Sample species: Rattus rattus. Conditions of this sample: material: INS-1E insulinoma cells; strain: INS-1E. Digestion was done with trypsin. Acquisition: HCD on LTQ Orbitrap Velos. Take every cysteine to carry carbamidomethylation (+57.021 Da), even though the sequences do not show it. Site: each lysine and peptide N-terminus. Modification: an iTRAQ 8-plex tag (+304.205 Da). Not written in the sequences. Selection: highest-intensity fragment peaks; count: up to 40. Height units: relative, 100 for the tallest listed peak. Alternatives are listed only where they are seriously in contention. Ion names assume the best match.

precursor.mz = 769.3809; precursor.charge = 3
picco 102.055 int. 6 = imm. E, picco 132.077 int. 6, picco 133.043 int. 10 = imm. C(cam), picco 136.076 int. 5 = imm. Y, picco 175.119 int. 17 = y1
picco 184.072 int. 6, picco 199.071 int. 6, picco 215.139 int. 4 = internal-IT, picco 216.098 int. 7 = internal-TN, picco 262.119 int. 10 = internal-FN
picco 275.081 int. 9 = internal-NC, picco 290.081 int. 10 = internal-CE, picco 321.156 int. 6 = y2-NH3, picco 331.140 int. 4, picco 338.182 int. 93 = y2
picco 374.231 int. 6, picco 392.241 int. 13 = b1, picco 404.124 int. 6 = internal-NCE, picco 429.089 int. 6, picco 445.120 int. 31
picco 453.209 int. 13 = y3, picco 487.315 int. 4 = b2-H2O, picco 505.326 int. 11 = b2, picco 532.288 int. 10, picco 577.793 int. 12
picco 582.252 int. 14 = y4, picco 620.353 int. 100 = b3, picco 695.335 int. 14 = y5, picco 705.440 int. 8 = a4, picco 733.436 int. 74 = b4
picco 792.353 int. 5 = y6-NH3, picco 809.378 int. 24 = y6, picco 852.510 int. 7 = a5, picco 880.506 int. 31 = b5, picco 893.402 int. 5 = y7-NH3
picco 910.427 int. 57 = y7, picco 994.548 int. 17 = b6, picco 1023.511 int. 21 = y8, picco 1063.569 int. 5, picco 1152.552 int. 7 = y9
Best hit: SLDLFNCEITNLEDYR
Confidence: 0.99
Monoisotopic mass: 2305.1203 Da
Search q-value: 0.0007
From protein: Acidic leucine-rich nuclear phosphoprotein 32 family member E (Anp32e, Q5XIE0)